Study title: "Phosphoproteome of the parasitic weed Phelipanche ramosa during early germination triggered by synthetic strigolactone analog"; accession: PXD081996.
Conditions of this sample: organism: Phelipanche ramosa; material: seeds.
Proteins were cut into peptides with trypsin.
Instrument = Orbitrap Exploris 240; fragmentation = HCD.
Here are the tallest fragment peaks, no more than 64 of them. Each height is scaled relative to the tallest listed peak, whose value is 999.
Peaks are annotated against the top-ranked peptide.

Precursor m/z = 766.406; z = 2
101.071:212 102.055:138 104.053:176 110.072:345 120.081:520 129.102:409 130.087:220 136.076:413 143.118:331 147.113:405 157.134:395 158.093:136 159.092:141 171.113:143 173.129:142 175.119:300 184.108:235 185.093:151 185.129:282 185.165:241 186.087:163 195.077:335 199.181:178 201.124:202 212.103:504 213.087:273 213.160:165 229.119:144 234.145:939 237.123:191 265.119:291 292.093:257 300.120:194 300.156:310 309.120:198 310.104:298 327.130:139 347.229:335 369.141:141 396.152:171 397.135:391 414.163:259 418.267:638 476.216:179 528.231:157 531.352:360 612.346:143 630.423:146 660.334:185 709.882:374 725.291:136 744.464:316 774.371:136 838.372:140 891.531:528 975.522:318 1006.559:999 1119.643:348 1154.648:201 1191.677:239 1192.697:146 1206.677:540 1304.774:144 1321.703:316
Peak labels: [(234.145, "y2"), (418.267, "y4"), (891.531, "y8"), (120.081, "immonium F"), (212.103, "b2"), (129.102, "y1-H2O"), (147.113, "y1"), (397.135, "b4-NH3"), (531.352, "y5"), (347.229, "y3"), (195.077, "b2-NH3"), (744.464, "y7"), (310.104, "b3-NH3"), (414.163, "b4"), (184.108, "a2"), (130.087, "y1-NH3"), (309.120, "b3-H2O"), (300.120, "PDS internal"), (396.152, "b4-H2O"), (630.423, "y6"), (327.130, "b3")]
Peptide candidates:
#1 NPDSINFNVIAISK, 0.90
Mods: none
Molecular formula: C68H110N18O22
Calculated monoisotopic mass: 1530.8042 Da
Explained intensity: 42%
Backbone bonds with an ion: 11 of 13
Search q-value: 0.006
Order taken from the database: N1-P2, I5-N6